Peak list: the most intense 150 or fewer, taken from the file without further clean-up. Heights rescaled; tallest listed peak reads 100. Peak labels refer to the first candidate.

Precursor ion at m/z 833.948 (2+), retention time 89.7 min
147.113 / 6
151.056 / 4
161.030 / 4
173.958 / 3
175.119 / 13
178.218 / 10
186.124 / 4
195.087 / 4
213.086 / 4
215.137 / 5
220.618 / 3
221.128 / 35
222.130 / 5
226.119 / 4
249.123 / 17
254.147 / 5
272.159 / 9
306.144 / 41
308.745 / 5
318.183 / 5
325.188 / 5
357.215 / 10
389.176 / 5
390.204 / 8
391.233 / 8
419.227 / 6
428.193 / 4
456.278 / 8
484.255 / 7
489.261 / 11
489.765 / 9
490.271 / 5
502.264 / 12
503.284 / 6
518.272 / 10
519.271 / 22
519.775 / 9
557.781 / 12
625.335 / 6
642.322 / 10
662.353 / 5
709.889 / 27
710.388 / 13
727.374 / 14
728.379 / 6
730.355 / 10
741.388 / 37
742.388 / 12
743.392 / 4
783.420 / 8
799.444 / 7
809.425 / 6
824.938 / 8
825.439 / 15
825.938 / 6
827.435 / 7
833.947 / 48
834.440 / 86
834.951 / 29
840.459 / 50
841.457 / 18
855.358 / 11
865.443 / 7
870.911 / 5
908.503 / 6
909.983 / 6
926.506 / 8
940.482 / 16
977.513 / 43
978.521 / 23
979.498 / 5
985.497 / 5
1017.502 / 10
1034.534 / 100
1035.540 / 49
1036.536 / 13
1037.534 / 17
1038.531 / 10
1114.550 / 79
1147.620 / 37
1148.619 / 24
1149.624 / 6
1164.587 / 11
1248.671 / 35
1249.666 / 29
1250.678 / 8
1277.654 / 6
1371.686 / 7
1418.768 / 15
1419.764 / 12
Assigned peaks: 175.119: y1; 642.322: y5; 741.388: y6; 840.459: y7; 977.513: y8; 489.261: y8²⁺; 1034.534: y9; 1147.620: y10; 1248.671: y11; 1418.768: y13; 709.889: y13²⁺; 783.420: y14²⁺; 249.123: b2; 306.144: b3; 419.227: b4; 827.435: b8; 926.506: b9; 1017.502: y9-NH3; 502.264: b5-H2O; 809.425: b8-H2O; 908.503: b9-H2O; 221.128: a2; 391.233: a4; 799.444: a8; 824.938: prec-H2O²⁺; 825.439: prec-NH3²⁺; 833.947: prec²⁺; 195.087: int(GH); 215.137: int(LT); 254.147: int(GLT-H2O); 272.159: int(GLT); 318.183: int(FGL); 222.130: a2 isotope; 489.765: y8²⁺ isotope; 490.271: y8²⁺ 2nd isotope; 710.388: y13²⁺ isotope; 742.388: y6 isotope; 743.392: y6 2nd isotope; 825.938: prec-NH3²⁺ isotope; 841.457: y7 isotope; 978.521: y8 isotope; 1035.540: y9 isotope; 1036.536: y9 2nd isotope; 1148.619: y10 isotope; 1149.624: y10 2nd isotope; 1249.666: y11 isotope; 1250.678: y11 2nd isotope; 1419.764: y13 isotope
Ranked matches: {"TFGLTLGHVVD(-h2o)EIQR": 0.75, "TFGLTLGHVVDE(-h2o)IQR": 0.10, "something unlisted": 0.15}
Too few site-determining ions to place the modification firmly.

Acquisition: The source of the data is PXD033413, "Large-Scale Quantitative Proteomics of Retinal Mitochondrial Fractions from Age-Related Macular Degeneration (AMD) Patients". The biological material was derived from Homo sapiens. Sample conditions: material: retinal pigment epithelium, organelle-enriched fraction; clinical group: early AMD (Minnesota Grading System stage 2). The protease here was trypsin. For these measurements the instrument was Orbitrap Fusion Lumos.